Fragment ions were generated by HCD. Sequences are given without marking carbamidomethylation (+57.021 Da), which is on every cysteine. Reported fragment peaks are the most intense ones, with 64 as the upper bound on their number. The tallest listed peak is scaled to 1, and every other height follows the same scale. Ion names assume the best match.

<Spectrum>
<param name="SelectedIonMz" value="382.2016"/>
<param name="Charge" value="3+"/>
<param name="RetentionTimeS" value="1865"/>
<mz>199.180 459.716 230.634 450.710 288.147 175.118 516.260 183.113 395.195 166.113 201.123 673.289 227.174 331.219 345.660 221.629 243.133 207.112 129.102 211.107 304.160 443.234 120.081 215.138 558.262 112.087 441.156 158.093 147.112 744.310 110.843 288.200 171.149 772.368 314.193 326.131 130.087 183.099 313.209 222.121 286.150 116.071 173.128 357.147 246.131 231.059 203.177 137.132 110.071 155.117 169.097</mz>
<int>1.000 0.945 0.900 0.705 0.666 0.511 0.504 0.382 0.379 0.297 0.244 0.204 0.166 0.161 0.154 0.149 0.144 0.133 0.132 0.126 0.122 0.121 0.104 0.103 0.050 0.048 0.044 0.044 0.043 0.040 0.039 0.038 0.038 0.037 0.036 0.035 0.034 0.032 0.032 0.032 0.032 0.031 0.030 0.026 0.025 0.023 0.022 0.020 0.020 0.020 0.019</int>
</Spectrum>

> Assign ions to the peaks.
y1 +R 175.118 | y2 +R 331.219 | y2^2 166.113 | y3^2 +E 230.634 | y4^2 +D 288.147 | y5^2 +D 345.660 | y6^2 +V 395.195 | y7^2 +Q(deam) 459.716 | y8^2 +L 516.260 | b2 +LL 227.174 | y1-17 158.093 | y2-18 313.209 | y2-17 314.193 | y3-17 443.234 | y3-18^2 221.629 | y3-17^2 222.121 | y4-17 558.262 | y5-17 673.289 | y7-18^2 450.710 | a2 199.180 | LQ(deam)-28 internal 215.138 | DD internal 231.059 | LQ(deam) internal 243.133 | ER internal 286.150 | imm(R-17) 112.087

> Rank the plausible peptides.
LLQ(deam)VDDERR (near certain)

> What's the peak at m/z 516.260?
Peak at m/z 516.260, assigned y8^2: the last 8 residues (LQVDDERR), charge 2+.

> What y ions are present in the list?
y1, y2, y3, y4, y5, y6, y7 and y8.

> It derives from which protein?
Myosin-9 (MYH9, P35579), residues 1848 to 1856.